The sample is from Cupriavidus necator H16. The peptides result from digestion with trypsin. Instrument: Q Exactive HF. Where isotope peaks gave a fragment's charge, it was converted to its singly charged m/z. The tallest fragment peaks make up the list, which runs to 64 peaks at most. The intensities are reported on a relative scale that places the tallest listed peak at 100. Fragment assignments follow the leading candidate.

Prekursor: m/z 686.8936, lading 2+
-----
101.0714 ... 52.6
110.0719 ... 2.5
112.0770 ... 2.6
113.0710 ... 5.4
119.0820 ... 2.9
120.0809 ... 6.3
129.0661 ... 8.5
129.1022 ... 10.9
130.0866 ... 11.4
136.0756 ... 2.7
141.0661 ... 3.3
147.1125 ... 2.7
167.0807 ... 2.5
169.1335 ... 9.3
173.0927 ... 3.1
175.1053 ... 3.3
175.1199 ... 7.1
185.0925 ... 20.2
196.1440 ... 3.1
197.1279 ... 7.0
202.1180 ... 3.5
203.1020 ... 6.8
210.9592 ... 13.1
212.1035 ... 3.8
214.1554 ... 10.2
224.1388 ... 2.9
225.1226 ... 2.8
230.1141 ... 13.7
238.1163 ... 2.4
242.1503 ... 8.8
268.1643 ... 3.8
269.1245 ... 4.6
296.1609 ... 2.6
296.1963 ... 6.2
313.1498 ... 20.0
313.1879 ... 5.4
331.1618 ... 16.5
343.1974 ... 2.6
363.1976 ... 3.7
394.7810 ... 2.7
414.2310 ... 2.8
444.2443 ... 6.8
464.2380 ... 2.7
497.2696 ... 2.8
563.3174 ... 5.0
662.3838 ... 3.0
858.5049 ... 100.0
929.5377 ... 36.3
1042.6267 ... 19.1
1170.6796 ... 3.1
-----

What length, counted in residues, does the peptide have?
A total of 13 residues.

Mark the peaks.
y1+ 175.1199 | y3+ 363.1976 | y4+ 464.2380 | y5+ 563.3174 | y6+ 662.3838 | y8+ 858.5049 | y9+ 929.5377 | y10+ 1042.6267 | y11+ 1170.6796 | b2+ 203.1020 | b3+ 331.1618 | b4+ 444.2443 | b2-H2O+ 185.0925 | b3-H2O+ 313.1498 | b5-H2O+ 497.2696 | a2+ 175.1053 | internal PV-CO 169.1335 | internal PV 197.1279 | internal TQ-CO 202.1180 | internal TQ-H2O 212.1035 | internal QL-CO 214.1554 | internal TQ 230.1141 | internal QL 242.1503 | internal APV 268.1643 | internal PVV 296.1963 | internal QLA 313.1879 | internal TQL 343.1974 | internal TQLA 414.2310 | immonium Q 101.0714

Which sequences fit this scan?
TTQLAPVVVTSTR (secure)

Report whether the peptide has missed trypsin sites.
Missed cleavages: none.

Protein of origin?
TonB-dependent receptor (E6A55_15150, A0AAE5ZFL4), residues 50 to 62 (not unique: other genes encoding it, 1).